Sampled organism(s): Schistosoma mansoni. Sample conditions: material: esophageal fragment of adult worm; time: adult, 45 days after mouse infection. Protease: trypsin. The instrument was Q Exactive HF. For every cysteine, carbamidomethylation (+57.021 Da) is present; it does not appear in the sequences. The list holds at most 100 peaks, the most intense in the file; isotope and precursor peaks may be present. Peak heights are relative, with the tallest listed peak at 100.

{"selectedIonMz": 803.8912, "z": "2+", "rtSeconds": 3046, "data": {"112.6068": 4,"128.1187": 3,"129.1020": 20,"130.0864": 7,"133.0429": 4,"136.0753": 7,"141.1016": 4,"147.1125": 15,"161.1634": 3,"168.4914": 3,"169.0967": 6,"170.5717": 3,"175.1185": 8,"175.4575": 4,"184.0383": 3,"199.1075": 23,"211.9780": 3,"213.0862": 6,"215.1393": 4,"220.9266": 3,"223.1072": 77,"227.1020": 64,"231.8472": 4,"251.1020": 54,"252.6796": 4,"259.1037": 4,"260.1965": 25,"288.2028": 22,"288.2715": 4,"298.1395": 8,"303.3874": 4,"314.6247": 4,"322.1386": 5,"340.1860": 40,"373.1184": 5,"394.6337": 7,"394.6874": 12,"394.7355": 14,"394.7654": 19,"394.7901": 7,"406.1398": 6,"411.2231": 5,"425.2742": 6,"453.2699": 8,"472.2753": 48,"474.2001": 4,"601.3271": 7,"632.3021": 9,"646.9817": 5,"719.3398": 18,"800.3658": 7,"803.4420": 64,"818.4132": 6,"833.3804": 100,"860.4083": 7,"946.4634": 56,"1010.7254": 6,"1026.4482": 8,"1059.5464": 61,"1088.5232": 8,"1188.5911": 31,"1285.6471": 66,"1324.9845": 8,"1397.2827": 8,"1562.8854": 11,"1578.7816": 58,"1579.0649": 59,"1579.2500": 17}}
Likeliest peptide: SYAPELINSCPDIK (0.99)
Modifications: only the fixed ones
Elemental formula: C70H111N17O24S
Monoisotopic mass: 1605.7709 Da
Share of listed intensity explained: 64%
Backbone bonds with an ion: 11 of 13
Measured neutral mass: 1605.768 Da
Order taken from the database: S1-Y2, P11-D12
Interpreted peaks: 833.3804 (y7) | 223.1072 (a2) | 1285.6471 (y11) | 227.1020 (int PE) | 1059.5464 (y9) | 946.4634 (y8) | 251.1020 (b2) | 472.2753 (y4) | 340.1860 (int PEL) | 1188.5911 (y10) | 260.1965 (y2) | 199.1075 (int PE-CO) | 129.1020 (y1-H2O) | 719.3398 (y6) | 147.1125 (y1) | 632.3021 (y5) | 453.2699 (int PELI) | 298.1395 (int APE) | 136.0753 (Imm-Y) | 130.0864 (y1-NH3) | 213.0862 (int PD) | 169.0967 (int AP) | 411.2231 (int APEL) | 373.1184 (int CPD) | 322.1386 (b3) | 141.1016 (int AP-CO) | 133.0429 (Imm-C(cam))